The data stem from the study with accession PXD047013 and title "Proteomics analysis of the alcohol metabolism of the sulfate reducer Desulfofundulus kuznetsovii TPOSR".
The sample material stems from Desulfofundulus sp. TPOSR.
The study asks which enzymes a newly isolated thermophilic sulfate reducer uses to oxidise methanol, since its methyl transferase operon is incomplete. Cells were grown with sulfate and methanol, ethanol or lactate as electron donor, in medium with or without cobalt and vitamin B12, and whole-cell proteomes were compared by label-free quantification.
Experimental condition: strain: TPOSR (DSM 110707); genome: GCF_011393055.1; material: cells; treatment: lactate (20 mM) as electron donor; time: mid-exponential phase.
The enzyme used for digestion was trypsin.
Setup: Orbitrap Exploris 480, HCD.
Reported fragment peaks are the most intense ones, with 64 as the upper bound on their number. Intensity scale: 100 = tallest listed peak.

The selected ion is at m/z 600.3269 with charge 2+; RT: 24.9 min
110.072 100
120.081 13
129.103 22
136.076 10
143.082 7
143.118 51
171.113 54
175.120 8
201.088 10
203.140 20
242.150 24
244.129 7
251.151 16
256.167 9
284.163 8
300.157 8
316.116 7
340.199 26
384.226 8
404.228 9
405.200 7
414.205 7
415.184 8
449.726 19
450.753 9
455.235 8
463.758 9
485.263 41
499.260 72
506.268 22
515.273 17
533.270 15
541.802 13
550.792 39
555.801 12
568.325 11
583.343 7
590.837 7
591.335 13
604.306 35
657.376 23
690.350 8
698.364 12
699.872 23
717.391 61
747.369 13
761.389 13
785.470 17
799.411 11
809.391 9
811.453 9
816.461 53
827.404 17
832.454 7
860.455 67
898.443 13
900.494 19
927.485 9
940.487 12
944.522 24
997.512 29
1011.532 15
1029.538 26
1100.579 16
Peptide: VAEDKGFLHLA
Estimated confidence: near certain
Modified residues: none
Formula: C55H86N14O16
Theoretical neutral mass: 1198.6346 Da
Intensity explained: 56%
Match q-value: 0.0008
From protein: Cobalt/nickel transport protein (SAMN02745219_01963, A0A1M6HAG5)
Position in protein: 34-44
Measured neutral mass: 1198.639 Da
Marked peaks:
m/z 203.140: y2
m/z 340.199: y3
m/z 657.376: y6
m/z 785.470: y7
m/z 900.494: y8
m/z 450.753: y8²⁺
m/z 1029.538: y9
m/z 515.273: y9²⁺
m/z 1100.579: y10
m/z 550.792: y10²⁺
m/z 171.113: b2
m/z 300.157: b3
m/z 415.184: b4
m/z 747.369: b7
m/z 860.455: b8
m/z 997.512: b9
m/z 499.260: b9²⁺
m/z 555.801: b10²⁺
m/z 1011.532: y9-H2O
m/z 506.268: y9-H2O²⁺
m/z 143.118: a2
m/z 832.454: a8
m/z 201.088: AE internal
m/z 244.129: DK internal
m/z 251.151: LH internal
m/z 316.116: AED internal
m/z 110.072: H immonium
m/z 120.081: F immonium